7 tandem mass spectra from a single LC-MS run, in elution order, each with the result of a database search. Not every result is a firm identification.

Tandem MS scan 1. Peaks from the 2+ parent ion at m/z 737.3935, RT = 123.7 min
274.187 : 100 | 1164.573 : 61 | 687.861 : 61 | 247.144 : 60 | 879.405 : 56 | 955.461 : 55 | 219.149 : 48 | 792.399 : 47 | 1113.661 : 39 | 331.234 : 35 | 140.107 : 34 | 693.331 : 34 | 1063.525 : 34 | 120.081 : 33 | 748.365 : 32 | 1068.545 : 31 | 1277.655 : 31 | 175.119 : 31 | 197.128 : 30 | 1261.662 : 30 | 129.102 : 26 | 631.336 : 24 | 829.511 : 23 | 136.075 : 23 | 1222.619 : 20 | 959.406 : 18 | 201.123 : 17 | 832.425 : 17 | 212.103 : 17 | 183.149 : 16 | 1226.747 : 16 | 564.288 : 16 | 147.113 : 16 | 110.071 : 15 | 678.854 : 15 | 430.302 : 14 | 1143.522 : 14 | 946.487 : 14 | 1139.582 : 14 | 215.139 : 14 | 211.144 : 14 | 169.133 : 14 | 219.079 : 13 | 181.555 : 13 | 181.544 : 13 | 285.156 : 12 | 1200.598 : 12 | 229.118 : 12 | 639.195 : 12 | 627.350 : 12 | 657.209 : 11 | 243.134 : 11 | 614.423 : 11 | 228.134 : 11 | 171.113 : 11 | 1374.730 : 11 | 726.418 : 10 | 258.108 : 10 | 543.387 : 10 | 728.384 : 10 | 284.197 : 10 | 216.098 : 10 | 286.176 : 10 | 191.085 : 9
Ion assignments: {"169.133": "a2+", "175.119": "y1+", "197.128": "b2+", "274.187": "y2+", "627.350": "PLTK(+56.03)M internal", "678.854": "y11-H2O++", "687.861": "y11++", "726.418": "b6+", "728.384": "p-H2O++", "748.365": "y6+", "879.405": "y7+", "1063.525": "y8+", "1068.545": "b9-NH3+", "1164.573": "y9+", "1200.598": "b10+", "1277.655": "y10+"}
Sequence: VPLTK(+56.03)MMEVDVR (prob. 90%)

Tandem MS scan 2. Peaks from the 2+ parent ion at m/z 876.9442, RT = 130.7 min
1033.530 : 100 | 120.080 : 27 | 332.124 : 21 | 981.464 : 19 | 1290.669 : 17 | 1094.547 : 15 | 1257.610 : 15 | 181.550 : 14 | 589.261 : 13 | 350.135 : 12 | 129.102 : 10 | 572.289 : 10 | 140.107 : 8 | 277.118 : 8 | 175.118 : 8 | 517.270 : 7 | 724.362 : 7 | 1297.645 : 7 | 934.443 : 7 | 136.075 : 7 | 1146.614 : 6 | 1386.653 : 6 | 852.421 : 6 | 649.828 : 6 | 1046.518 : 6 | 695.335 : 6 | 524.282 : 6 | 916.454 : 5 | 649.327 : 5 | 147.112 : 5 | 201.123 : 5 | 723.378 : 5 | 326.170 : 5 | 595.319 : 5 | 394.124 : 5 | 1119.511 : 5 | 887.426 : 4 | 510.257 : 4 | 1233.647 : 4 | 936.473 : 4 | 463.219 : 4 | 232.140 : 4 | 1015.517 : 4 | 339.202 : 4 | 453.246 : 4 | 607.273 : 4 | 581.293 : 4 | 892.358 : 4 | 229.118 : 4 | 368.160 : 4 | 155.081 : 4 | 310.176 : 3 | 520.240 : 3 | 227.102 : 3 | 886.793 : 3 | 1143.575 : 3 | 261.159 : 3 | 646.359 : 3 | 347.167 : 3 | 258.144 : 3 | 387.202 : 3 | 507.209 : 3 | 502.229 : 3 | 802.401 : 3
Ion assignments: {"120.080": "immonium F", "129.102": "y1-H2O+", "136.075": "immonium Y", "147.112": "y1+", "155.081": "PG internal", "201.123": "SI internal", "258.144": "LGS internal", "261.159": "FL internal", "310.176": "y2+", "332.124": "b3-H2O+", "339.202": "PGK(+56.03) internal", "350.135": "b3+", "453.246": "PGK(+56.03)N internal", "463.219": "b4+", "502.229": "b5-H2O+", "510.257": "y4+", "517.270": "y9++", "520.240": "b5+", "524.282": "PGK(+56.03)NA internal", "581.293": "y5+", "589.261": "b6-H2O+", "595.319": "PGK(+56.03)NAA internal", "607.273": "b6+", "649.327": "b13-NH3++", "649.828": "b13-NH3++ M+1", "695.335": "y6+", "936.473": "y8+", "1015.517": "y9-H2O+", "1033.530": "y9+", "1146.614": "y10+", "1233.647": "y11+", "1290.669": "y12+", "1297.645": "b13-NH3+"}
Sequence: DSFLGSIPGK(+56.03)NAAEYK (prob. 90%)

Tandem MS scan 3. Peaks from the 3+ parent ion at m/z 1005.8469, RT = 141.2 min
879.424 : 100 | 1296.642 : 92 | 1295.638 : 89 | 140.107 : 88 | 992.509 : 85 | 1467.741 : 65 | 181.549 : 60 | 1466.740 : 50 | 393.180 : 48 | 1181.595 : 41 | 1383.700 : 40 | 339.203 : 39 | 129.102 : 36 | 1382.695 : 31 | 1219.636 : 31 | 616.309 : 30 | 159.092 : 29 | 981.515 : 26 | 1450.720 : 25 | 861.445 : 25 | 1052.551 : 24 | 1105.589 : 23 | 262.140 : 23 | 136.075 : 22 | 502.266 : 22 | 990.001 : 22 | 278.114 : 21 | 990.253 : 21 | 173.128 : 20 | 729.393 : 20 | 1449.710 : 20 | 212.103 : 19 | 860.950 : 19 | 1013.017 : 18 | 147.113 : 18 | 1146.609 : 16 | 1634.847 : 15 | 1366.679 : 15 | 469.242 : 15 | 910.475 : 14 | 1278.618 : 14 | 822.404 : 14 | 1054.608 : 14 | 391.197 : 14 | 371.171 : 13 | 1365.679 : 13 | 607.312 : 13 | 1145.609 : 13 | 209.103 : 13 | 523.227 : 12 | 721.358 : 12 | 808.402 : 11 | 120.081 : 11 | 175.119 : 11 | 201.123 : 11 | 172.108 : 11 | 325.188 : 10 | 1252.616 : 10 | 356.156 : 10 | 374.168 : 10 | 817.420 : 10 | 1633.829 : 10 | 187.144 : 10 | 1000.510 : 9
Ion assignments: {"129.102": "y1-H2O+", "136.075": "immonium Y", "147.113": "y1+", "159.092": "immonium W", "173.128": "VT-CO internal", "201.123": "VT internal", "209.103": "HA internal", "212.103": "NP internal", "262.140": "y2+", "278.114": "YN internal", "339.203": "PGK(+56.03) internal", "371.171": "b3-H2O+", "374.168": "GTNT internal", "391.197": "YNI internal", "393.180": "y3+", "502.266": "PGK(+56.03)Y internal", "607.312": "y5+", "616.309": "PGK(+56.03)YN internal", "721.358": "y6+", "729.393": "PGK(+56.03)YNI internal", "817.420": "b14++", "822.404": "y7+", "860.950": "y15++", "861.445": "y15++ M+1", "879.424": "y8+", "910.475": "b7+", "981.515": "b8+", "992.509": "y9+", "1052.551": "b9+", "1105.589": "y10+", "1181.595": "b10+", "1219.636": "y11+", "1278.618": "b11-NH3+", "1295.638": "b11+", "1296.642": "b11+ M+1", "1365.679": "y12-NH3+", "1366.679": "y12-NH3+ M+1", "1382.695": "y12+", "1383.700": "y12+ M+1", "1449.710": "b13+", "1450.720": "b13+ M+1", "1633.829": "b14+"}
Sequence: TTWVTK(+56.03)HAAENPGK(+56.03)YNILGTNTIMDK (prob. 90%)

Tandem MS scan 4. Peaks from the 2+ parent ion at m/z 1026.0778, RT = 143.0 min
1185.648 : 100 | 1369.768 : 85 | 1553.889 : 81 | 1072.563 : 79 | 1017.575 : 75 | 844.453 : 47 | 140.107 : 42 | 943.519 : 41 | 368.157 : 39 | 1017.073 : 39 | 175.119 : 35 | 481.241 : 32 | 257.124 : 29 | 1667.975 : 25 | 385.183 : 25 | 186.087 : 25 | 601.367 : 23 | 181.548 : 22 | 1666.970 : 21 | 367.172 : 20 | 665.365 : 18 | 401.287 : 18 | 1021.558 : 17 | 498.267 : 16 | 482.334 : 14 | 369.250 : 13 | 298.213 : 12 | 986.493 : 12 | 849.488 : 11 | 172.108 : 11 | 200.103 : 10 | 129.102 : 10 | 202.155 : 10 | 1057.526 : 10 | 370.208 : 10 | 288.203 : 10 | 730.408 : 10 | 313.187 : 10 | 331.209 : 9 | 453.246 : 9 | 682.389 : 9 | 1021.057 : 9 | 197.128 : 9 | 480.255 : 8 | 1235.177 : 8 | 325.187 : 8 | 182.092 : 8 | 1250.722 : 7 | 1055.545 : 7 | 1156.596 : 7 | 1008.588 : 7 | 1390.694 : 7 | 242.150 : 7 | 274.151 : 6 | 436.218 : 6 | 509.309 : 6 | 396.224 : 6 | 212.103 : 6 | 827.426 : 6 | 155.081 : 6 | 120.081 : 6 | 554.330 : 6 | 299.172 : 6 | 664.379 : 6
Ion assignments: {"172.108": "a2+", "175.119": "y1+", "182.092": "b2-H2O+", "186.087": "GQ internal", "200.103": "b2+", "242.150": "QI internal", "257.124": "b3+", "288.203": "y2+", "298.213": "IK(+56.03) internal", "299.172": "GQI internal", "367.172": "b4-H2O+", "368.157": "b4-NH3+", "369.250": "K(+56.03)K(+56.03) internal", "370.208": "AGQI internal", "385.183": "b4+", "401.287": "y3+", "480.255": "b5-H2O+", "481.241": "b5-NH3+", "482.334": "IK(+56.03)K(+56.03) internal", "498.267": "b5+", "601.367": "y5+", "664.379": "b6-H2O+", "665.365": "b6-NH3+", "682.389": "b6+", "730.408": "y6+", "827.426": "y7-NH3+", "844.453": "y7+", "849.488": "b7-NH3+", "943.519": "y8+", "1017.073": "p-H2O++", "1017.575": "p-H2O++ M+1", "1055.545": "y9-NH3+", "1072.563": "y9+", "1185.648": "y10+", "1369.768": "y11+", "1553.889": "y12+", "1666.970": "y13+", "1667.975": "y13+ M+1"}
Sequence: QAGQIK(+56.03)K(+56.03)LEVNEAELLR (prob. 90%)

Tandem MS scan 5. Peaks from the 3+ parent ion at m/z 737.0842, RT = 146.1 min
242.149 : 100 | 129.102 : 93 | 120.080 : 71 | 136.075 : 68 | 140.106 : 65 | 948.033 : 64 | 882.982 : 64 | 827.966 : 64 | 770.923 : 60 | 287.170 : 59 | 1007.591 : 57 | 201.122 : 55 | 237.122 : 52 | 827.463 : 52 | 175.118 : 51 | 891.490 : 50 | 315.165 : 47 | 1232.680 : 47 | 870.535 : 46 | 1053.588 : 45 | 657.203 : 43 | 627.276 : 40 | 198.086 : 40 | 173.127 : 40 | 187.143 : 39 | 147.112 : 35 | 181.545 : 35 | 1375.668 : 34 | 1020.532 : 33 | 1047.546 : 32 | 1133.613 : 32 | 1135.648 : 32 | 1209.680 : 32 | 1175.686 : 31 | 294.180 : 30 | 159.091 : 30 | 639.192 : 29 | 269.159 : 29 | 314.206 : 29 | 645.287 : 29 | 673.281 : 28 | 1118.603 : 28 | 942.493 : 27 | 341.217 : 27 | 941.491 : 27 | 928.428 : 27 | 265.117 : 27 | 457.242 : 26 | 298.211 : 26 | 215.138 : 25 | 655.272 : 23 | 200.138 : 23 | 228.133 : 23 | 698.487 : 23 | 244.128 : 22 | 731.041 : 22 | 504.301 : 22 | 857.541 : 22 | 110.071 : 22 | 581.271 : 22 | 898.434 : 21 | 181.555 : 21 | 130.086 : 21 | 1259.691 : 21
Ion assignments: {"110.071": "immonium H", "136.075": "immonium Y", "175.118": "y1+", "198.086": "b3-H2O+", "287.170": "a4+", "315.165": "b4+", "341.217": "VIQ internal", "504.301": "y8++", "698.487": "y5+", "770.923": "y12++", "827.463": "y13++", "827.966": "y13++ M+1", "870.535": "y7+", "882.982": "y14-NH3++", "891.490": "y14++", "948.033": "y15++", "1007.591": "y8+", "1135.648": "y9+"}
Sequence: GTGVIQLYEIQHGDLK(+56.03)LLR (prob. 80%)

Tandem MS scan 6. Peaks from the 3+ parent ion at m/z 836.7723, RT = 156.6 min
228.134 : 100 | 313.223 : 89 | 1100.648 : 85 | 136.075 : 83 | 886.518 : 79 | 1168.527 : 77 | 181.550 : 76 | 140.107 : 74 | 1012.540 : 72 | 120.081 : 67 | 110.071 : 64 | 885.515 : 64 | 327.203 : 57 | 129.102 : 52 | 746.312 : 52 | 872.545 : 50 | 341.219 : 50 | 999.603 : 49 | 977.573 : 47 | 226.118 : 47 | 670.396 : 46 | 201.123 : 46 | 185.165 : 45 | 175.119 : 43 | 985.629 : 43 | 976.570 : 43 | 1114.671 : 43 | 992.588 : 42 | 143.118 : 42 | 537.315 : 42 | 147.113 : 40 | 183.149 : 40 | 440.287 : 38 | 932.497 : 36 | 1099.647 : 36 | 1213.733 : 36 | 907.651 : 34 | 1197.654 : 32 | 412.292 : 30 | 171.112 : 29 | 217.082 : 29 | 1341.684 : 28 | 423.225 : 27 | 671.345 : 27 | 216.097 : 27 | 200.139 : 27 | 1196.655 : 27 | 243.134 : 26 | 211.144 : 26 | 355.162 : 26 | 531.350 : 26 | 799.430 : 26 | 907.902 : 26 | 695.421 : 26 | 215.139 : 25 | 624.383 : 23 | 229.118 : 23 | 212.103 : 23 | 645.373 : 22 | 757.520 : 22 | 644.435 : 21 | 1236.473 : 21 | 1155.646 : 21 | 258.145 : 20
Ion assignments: {"110.071": "immonium H", "120.081": "immonium F", "129.102": "y1-H2O+", "147.113": "y1+", "355.162": "PQE internal", "423.225": "PPLD internal", "531.350": "y4+", "644.435": "y5+", "670.396": "y11++", "746.312": "b7+", "757.520": "y6+", "872.545": "y7+", "985.629": "y8+", "1114.671": "y9+", "1168.527": "b11+"}
Sequence: GDSFTHTPPLDPQELDILK(+56.03)TVK via the M+1 peak (prob. 40%)

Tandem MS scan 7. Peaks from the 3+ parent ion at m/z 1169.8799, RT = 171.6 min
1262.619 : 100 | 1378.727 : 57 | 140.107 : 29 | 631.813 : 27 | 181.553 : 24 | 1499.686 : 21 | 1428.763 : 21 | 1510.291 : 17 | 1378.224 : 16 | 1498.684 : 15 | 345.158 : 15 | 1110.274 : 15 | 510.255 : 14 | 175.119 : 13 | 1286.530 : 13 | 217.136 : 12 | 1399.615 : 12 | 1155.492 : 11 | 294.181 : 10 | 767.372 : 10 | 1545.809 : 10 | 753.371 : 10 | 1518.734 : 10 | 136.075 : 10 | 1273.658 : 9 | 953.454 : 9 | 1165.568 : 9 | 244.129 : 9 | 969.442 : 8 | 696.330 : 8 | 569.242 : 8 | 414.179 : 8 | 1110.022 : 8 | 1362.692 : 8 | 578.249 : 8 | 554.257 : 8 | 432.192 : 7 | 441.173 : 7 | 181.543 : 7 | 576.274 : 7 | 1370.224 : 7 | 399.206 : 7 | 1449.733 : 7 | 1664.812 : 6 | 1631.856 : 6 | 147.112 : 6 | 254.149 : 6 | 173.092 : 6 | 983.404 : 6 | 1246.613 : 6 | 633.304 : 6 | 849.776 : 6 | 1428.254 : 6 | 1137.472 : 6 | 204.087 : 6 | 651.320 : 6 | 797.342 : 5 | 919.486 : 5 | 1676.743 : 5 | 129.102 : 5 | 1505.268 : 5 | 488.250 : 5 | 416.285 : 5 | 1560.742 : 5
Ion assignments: {"129.102": "y1-H2O+", "136.075": "immonium Y", "147.112": "y1+", "294.181": "VPP internal", "414.179": "C(+57.02)K(+56.03)S-H2O internal", "432.192": "C(+57.02)K(+56.03)S internal", "441.173": "b4+", "510.255": "PPVTD internal", "554.257": "b5+", "569.242": "b11-H2O++", "578.249": "b11++", "631.813": "y10++", "696.330": "PPVTDW internal", "753.371": "y5+", "797.342": "b7+", "969.442": "y7+", "983.404": "b9+", "1137.472": "b11-H2O+", "1155.492": "b11+", "1165.568": "y9+", "1262.619": "y10+", "1286.530": "b12+", "1399.615": "b13+", "1498.684": "b14+", "1499.686": "b14+ M+1", "1560.742": "y13-NH3+"}
Sequence: SSEHINEGETAMLVC(+57.02)K(+56.03)SESVPPVTDWAWYK via the M+1 peak (prob. 40%)

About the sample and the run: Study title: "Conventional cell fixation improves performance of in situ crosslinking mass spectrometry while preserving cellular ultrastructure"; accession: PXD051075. The study covers Escherichia coli and Homo sapiens. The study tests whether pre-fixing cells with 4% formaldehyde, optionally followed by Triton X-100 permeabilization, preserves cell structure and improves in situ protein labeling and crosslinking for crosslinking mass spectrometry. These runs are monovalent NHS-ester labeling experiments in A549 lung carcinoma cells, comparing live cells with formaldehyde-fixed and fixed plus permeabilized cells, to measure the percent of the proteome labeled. The sample: strain: A549; material: cells; treatment: 4% formaldehyde fixation; dose: 1 mM labeling reagent; time: 30 min labeling; medium: Ham's F-12K with 10% FBS. Enzyme: trypsin. Note that the data were acquired on Orbitrap Eclipse with HCD fragmentation.